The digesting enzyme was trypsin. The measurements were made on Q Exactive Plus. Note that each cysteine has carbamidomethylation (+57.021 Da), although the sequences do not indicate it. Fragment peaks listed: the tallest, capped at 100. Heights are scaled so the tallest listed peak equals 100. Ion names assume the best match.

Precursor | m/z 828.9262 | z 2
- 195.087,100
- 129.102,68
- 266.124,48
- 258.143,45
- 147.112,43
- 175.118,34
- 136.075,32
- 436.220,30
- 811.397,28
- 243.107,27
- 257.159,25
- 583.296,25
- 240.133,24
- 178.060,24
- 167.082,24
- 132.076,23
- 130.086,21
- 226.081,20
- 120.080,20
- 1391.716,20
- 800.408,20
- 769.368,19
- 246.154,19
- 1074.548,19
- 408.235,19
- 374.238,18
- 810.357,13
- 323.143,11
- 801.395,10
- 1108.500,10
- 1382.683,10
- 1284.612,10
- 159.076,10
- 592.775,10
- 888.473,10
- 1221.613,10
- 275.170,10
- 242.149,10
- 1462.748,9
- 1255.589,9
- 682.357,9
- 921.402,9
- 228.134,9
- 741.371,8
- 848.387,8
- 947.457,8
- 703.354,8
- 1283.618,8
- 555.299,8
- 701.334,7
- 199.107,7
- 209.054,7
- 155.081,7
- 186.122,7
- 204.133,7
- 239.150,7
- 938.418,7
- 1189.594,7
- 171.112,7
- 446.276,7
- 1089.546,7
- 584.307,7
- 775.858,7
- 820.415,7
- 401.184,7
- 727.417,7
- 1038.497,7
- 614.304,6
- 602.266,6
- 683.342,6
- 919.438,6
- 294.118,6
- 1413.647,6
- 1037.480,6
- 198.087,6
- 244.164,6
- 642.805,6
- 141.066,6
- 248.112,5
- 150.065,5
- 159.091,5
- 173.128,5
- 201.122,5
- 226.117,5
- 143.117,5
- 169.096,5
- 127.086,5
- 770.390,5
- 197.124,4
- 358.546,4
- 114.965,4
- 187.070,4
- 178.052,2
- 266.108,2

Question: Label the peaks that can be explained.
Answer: [(147.112, "y1"), (275.170, "y2"), (374.238, "y3"), (703.354, "y6"), (888.473, "y8"), (1074.548, "y9"), (1221.613, "y10"), (1391.716, "y12"), (1462.748, "y13"), (800.408, "y14++"), (195.087, "b2"), (266.124, "b3"), (323.143, "b4"), (436.220, "b5"), (583.296, "b6"), (769.368, "b7"), (592.775, "b11++"), (1283.618, "b12"), (1382.683, "b13"), (129.102, "y1-H2O"), (130.086, "y1-NH3"), (257.159, "y2-H2O"), (258.143, "y2-NH3"), (248.112, "b3-H2O"), (683.342, "b13-NH3++"), (408.235, "a5"), (555.299, "a6"), (820.415, "p-NH3++"), (242.149, "internal AGL"), (120.080, "imm(F)"), (159.091, "imm(W)"), (1284.612, "b12 13C")]

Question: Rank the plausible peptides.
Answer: GHAGLFWGKDDVVQK
How sure: confident, 99%
Not ruled out: none found

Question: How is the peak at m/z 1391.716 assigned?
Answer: The peak at m/z 1391.716 is the ion y12, which here means the last 12 residues (GLFWGKDDVVQK), charge 1+.